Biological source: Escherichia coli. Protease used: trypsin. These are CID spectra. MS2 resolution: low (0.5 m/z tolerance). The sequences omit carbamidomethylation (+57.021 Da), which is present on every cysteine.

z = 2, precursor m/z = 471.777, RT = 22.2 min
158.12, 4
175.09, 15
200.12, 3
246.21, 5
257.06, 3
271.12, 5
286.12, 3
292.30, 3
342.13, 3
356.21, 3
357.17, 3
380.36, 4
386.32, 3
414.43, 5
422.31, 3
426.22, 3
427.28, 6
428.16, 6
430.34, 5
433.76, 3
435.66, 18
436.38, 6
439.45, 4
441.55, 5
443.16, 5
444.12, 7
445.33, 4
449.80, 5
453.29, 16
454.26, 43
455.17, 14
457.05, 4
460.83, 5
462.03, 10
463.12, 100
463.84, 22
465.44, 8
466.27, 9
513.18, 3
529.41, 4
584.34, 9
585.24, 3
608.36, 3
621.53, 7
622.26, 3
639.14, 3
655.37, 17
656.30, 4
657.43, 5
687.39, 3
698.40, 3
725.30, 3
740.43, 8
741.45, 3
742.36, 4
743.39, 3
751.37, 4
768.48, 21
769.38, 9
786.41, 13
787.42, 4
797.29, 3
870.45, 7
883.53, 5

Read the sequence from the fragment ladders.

The precursor at m/z 471.777 with charge 2+ has a neutral mass of 941.539 Da.

Start at 19.018 (water plus a proton) and follow the y series from the C-terminus:
y1 175.09: +156.07 = R
y? 430.34: +255.25 = possibly R + V (order not shown)
y? 529.41: +99.07 = V
y? 657.43: +128.02 = K/Q
y? 786.41: +128.98 = E
Last y ion to MH+: 156.14 = R

With a proton (1.007) as the starting point, the b ladder from the N-terminus reads:
b2 286.12: +285.11 = possibly E + R, or V + W (order not shown)
b? 584.34: +298.22 = an unassigned stretch
b? 655.37: +71.03 = A
b? 768.48: +113.11 = L/I
From the last b ion to the whole peptide (MH+, less water): 156.06 = R

b 584.34 plus y 430.34 differs from the neutral mass plus two protons by 71.13 = A

The spectrum is assigned to REQVAALR, calculated mass 941.541 Da. The mass differences alone cannot distinguish L from I or K from Q.

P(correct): 99%
What each peak is:
* 158.12 = y_1-NH3
* 175.09 = y_1
* 286.12 = b_2
* 386.32 = a_3
* 430.34 = y_4
* 463.12 = p-H2O(2+)
* 529.41 = y_5
* 584.34 = b_5
* 585.24 = b_5 13C
* 655.37 = b_6
* 656.30 = b_6 13C
* 657.43 = y_6
* 740.43 = a_7
* 751.37 = b_7-NH3
* 768.48 = b_7
* 769.38 = b_7 13C
* 786.41 = y_7
* 787.42 = y_7 13C